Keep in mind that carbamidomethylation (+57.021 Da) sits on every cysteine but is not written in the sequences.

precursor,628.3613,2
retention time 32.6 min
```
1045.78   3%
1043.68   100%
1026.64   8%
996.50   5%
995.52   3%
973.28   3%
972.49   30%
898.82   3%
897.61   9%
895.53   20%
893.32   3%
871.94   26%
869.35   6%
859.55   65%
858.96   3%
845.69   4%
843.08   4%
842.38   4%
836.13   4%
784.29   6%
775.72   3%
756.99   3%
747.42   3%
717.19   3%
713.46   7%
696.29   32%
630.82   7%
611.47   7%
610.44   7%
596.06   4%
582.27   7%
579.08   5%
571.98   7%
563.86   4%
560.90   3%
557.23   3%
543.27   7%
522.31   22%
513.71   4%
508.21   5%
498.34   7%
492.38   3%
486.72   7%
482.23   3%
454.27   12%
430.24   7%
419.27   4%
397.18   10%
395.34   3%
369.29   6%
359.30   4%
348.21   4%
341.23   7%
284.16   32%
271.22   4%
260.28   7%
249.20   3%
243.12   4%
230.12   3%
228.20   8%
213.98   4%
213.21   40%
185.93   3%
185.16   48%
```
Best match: LVALYNQGHIK
Posterior probability: 0.99
PTMs: none
Taxon: Mus musculus
Neutral mass: 1254.708 Da
Order taken from the database: L1-V2, L4-Y5, G8-H9, I10-K11
Explained peaks:
- a2+, 185.16
- b2+, 213.21
- y2+, 260.28
- b3+, 284.16
- a4+, 369.29
- y3+ or b4+, 397.18
- y4+, 454.27
- y9++, 522.31
- y5+, 582.27
- y6+, 696.29
- y7+ or b8+, 859.55
- y8+, 972.49
- b9+, 996.50
- y9+, 1043.68

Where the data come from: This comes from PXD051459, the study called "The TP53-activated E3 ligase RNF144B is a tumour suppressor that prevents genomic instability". The sample was sourced from Mus musculus. Experimental condition: material: oncogene-expressing (E1A, HRas G12V) mouse embryonic fibroblasts; genotype: control shRNA (Renilla); medium: DMEM with 10% FBS. Proteolytic enzyme: trypsin. These are HCD spectra acquired on Orbitrap Eclipse. Fragment masses are of low resolution, good to about 0.5 m/z.